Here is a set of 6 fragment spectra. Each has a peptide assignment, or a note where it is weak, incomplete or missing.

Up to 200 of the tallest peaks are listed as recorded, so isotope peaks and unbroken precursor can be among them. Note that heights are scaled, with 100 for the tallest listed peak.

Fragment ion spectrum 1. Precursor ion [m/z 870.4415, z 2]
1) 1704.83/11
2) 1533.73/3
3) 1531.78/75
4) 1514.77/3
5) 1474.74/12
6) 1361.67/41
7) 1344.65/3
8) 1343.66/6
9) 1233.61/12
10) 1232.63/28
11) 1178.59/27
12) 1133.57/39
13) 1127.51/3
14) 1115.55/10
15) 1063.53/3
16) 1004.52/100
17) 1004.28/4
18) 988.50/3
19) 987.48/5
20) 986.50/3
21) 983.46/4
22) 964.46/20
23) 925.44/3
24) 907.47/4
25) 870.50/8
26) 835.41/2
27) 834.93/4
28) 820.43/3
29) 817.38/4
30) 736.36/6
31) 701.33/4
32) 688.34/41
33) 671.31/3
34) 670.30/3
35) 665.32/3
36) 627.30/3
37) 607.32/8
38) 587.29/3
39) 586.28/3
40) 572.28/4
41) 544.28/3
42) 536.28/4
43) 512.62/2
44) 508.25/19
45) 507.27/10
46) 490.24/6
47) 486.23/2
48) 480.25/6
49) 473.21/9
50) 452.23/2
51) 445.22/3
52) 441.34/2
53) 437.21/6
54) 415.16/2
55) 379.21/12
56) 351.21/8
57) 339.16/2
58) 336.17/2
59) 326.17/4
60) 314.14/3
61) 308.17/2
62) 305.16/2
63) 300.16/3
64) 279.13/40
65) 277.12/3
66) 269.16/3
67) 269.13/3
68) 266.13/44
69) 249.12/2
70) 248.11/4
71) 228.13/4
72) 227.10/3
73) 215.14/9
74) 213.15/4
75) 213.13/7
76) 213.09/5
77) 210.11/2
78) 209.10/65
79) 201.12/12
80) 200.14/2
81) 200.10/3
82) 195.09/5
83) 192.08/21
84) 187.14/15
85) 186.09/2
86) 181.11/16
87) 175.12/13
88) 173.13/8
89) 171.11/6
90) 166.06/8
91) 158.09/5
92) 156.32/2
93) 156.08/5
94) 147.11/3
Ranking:
- AHGLEVEPSALEQGFR	high
Molecular formula: C76H118N22O25 | Precursor mass error: +2.6 ppm | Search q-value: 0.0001 | Stretches of unproven order: A10-E12, G14-F15
Peak labels: y9 = 1004.52, y14 = 1531.78, b2 = 209.10, b3 = 266.13, b13 = 1361.67, y10 = 1133.57, y11 = 1232.63, b5 = 508.25, a2 = 181.11, y1 = 175.12, y13 = 1474.74, b4 = 379.21, b12 = 1233.61, y4 = 507.27, y10-18 = 1115.55, a4 = 351.21, b6 = 607.32, internal HGLE = 437.21, b7 = 736.36, b13-18 = 1343.66, b5-18 = 490.24, internal GL = 171.11, internal HG = 195.09, y1-17 = 158.09, y9-17 = 987.48, y15^2+ = 834.93, internal VEP = 326.17, b3-18 = 248.11, y8 = 907.47, y7 = 820.43, y14-17 = 1514.77, internal GLE = 300.16, y9-18 = 986.50, internal EP = 227.10, internal QG = 186.09, b2 iso1 = 210.11, y2-17 = 305.16, internal HGL = 308.17

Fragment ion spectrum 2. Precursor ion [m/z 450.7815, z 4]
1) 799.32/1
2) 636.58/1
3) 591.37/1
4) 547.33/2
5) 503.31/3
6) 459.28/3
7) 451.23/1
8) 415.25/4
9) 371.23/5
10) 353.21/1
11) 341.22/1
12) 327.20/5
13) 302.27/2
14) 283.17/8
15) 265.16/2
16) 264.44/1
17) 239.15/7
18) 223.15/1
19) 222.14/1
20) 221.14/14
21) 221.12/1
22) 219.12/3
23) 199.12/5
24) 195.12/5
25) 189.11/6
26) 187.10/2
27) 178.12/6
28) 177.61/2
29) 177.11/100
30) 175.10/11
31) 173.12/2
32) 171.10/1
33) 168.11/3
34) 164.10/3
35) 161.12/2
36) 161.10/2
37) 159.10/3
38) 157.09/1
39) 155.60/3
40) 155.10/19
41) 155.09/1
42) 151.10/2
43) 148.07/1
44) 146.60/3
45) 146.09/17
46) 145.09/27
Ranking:
- M[+15.9949]QKPPLLLRRPLPPK	low
Peak labels: b9^2+ = 547.33, y3 = 341.22

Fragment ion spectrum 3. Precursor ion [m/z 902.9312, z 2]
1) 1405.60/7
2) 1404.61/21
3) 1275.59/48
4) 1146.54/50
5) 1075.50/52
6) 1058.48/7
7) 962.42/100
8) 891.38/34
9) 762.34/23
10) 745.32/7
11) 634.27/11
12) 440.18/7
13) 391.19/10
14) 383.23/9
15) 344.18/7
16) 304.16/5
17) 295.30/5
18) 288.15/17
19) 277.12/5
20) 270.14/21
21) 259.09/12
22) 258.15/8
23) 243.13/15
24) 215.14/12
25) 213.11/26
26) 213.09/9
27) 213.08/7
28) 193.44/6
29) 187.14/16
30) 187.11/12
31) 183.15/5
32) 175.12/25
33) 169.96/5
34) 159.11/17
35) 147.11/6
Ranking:
- SVTLEEAIAEQNESER	high
Molecular formula: C73H121N21O32 | Precursor mass error: -0.4 ppm | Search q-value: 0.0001 | Stretches of unproven order: S1-V2, N12-E13
Peak labels: y8 = 962.42, y9 = 1075.50, y10 = 1146.54, y11 = 1275.59, y7 = 891.38, y1 = 175.12, y6 = 762.34, b3-18 = 270.14, y12 = 1404.61, b3 = 288.15, a2 = 159.11, internal TL-28 = 187.14, internal LE = 243.13, internal TL = 215.14, b2 = 187.11, internal EE = 259.09, y5 = 634.27, y3 = 391.19, b4-18 = 383.23, y9-17 = 1058.48, y2 = 304.16

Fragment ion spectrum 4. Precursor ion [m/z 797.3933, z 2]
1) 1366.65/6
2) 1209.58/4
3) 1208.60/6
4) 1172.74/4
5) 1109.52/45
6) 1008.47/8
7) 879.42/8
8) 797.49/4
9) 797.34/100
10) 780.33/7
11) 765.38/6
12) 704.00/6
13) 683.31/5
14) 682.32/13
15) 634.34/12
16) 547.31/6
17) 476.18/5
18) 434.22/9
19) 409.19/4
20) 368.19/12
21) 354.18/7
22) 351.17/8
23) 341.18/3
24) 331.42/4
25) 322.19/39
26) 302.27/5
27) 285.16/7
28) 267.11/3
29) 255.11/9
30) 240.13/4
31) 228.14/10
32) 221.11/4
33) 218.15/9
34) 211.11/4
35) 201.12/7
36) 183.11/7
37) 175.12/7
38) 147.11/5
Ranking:
- INGTVTENMSLTDAK	high
Molecular formula: C65H112N18O26S | Precursor mass error: +0.3 ppm | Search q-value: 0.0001 | Stretches of unproven order: I1-N2, T4-V5, T12-D13
Peak labels: y10 = 1109.52, y6 = 634.34, b4-18 = 368.19, b2 = 228.14, y4 = 434.22, y2 = 218.15, y8 = 879.42, y9 = 1008.47, y2-17 = 201.12, b3 = 285.16, y7 = 765.38, y5 = 547.31, y13 = 1366.65, internal TENM = 476.18, y1 = 147.11, b2-17 = 211.11

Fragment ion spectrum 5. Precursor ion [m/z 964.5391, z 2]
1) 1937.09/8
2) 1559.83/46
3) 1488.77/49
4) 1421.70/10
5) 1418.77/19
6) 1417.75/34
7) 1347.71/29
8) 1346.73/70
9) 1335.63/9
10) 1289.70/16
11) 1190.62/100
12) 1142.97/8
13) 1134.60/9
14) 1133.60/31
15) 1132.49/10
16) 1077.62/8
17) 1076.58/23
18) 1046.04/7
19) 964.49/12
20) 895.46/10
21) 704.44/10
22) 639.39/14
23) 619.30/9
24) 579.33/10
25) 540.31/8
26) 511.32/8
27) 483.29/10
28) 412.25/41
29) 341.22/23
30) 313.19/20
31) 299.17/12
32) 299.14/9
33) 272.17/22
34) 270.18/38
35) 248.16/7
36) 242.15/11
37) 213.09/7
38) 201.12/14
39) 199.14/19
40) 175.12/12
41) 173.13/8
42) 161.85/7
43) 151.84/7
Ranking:
- VVAVAAAGVGGPGLTELGHPR	high
Molecular formula: C85H142N26O25 | Precursor mass error: -0.2 ppm | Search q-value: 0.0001 | Stretches of unproven order: P12-E16, L17-H19
Peak labels: y12 = 1190.62, y14 = 1346.73, y17 = 1559.83, b3 = 270.18, y15 = 1417.75, y11 = 1133.60, internal VAVA = 341.22, y10 = 1076.58, y2 = 272.17, internal AVAA = 313.19, y15 iso1 = 1418.77, b2 = 199.14, y13 = 1289.70, b8 = 639.39, y1 = 175.12, internal AAGV = 299.17, internal AVA = 242.15, y5 = 579.33, b6 = 511.32

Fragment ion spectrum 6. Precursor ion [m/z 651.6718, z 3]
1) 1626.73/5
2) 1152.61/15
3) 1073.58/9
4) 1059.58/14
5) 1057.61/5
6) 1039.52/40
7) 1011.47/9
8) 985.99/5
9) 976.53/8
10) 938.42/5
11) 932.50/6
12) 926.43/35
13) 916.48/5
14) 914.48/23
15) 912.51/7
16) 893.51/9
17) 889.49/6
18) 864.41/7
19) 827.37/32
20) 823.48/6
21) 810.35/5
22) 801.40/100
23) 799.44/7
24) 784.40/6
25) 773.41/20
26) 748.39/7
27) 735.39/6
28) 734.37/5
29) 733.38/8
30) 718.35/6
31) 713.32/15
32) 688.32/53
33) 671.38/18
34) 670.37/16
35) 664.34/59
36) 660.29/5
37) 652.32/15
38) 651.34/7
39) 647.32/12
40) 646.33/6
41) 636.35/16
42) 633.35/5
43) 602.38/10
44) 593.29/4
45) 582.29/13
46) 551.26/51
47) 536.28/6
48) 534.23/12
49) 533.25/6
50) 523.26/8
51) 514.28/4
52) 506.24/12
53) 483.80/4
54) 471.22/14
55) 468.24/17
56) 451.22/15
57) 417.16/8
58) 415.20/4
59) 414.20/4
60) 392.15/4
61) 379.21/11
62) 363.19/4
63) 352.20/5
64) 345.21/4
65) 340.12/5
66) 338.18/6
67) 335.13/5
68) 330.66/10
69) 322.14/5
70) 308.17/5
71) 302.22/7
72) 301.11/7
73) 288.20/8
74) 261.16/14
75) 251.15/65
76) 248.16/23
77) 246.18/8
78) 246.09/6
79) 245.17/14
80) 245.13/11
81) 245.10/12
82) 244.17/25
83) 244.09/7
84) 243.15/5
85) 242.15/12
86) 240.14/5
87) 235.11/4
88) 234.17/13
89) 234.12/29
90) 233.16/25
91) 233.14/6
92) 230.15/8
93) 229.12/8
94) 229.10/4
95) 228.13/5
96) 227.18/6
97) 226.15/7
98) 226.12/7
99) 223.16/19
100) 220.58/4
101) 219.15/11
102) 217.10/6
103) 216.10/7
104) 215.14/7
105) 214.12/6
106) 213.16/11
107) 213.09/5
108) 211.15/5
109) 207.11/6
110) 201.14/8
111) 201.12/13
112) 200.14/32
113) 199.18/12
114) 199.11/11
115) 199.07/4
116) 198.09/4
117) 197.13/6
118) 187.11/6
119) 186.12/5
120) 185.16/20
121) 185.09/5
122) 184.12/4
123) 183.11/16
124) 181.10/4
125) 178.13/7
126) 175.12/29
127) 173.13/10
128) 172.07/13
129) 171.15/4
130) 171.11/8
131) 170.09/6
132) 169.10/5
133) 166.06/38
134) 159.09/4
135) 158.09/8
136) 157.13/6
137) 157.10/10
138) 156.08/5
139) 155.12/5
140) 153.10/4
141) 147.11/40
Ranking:
- IHQDGIHILVNMNGYTK	high
Molecular formula: C86H137N25O25S | Precursor mass error: -0.1 ppm | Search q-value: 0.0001 | Stretches of unproven order: I1-H2, D4-G5, N11-M12, G14-Y15
Peak labels: b7 = 801.40, b2 = 251.15, b6 = 664.34, b5 = 551.26, y1 = 147.11, y9 = 1039.52, y8 = 926.43, y7 = 827.37, b8 = 914.48, y2 = 248.16, internal LV-28 = 185.16, a7 = 773.41, a2 = 223.16, y4 = 468.24, a6 = 636.35, y4-17 = 451.22, y10 = 1152.61, y5 = 582.29, internal NG = 172.07, b6-17 = 647.32, internal IL-28 = 199.18, b5-17 = 534.23, internal LV = 213.16, b3 = 379.21, internal GI = 171.11, y2-18 = 230.15, a5 = 523.26, internal NMNG = 417.16, internal QD-28 = 216.10, internal QD = 244.09, internal QDG = 301.11, b2-18 = 233.14, b6-18 = 646.33, internal IL = 227.18, internal NM = 246.09, b5-18 = 533.25, internal VN = 214.12, b13-18^2+ = 734.37, y7-17 = 810.35, internal NGY = 335.13, internal VN-28 = 186.12, b9^2+ = 514.28, internal QDGI = 414.20

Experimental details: The material is from Homo sapiens. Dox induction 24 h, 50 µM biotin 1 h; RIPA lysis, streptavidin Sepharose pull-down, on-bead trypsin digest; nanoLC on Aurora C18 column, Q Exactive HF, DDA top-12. Digestion protease: trypsin. Run on Q Exactive HF. Peaks come from MaxQuant's processed lists, in which most multiply charged fragments are given as 1+.